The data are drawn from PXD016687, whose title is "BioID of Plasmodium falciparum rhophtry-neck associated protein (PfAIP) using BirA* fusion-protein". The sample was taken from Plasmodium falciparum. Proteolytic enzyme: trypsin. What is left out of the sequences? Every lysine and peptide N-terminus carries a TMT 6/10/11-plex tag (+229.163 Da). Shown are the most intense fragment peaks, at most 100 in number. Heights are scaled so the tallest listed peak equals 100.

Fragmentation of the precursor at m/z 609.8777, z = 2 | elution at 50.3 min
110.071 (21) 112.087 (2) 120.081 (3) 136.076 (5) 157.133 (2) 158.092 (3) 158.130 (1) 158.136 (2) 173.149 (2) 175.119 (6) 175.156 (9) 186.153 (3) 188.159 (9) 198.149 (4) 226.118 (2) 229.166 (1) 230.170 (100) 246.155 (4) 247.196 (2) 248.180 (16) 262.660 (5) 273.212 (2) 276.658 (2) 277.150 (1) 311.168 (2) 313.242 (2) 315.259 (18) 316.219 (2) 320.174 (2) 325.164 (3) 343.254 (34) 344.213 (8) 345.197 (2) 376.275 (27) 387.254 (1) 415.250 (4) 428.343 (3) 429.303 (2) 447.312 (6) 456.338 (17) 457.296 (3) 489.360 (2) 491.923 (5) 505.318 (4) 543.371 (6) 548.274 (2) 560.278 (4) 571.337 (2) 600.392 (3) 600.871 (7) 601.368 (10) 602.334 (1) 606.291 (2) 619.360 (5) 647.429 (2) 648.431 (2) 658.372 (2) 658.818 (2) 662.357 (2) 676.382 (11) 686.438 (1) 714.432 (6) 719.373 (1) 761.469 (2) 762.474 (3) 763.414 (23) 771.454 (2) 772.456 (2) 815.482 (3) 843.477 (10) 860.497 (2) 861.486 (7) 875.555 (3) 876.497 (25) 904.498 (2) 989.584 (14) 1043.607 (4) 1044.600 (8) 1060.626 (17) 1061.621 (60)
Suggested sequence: LLSGNEK
Assignment confidence: confident
Mass error: +1.9 ppm
Explained intensity: 52%
Backbone bonds with an ion: 6 of 6
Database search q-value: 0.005
Protein match: Keratin, type I cytoskeletal 10 (KRT10, P13645)
Residues: 141-147
Species: Homo sapiens
Precursor neutral mass: 1217.741 Da
Peptide ends: one end was not made by the enzyme
Stretches of unproven order: none
Annotation:
- 376.275: y1
- 505.318: y2
- 619.360: y3
- 676.382: y4
- 763.414: y5
- 876.497: y6
- 343.254: b1
- 456.338: b2
- 543.371: b3
- 600.392: b4
- 714.432: b5
- 843.477: b6
- 602.334: y3-NH3
- 658.372: y4-H2O
- 315.259: a1
- 428.343: a2
- 686.438: a5
- 815.482: a6
- 600.871: parent-H2O(2+)
- 601.368: parent-NH3(2+)
- 230.170: intact tag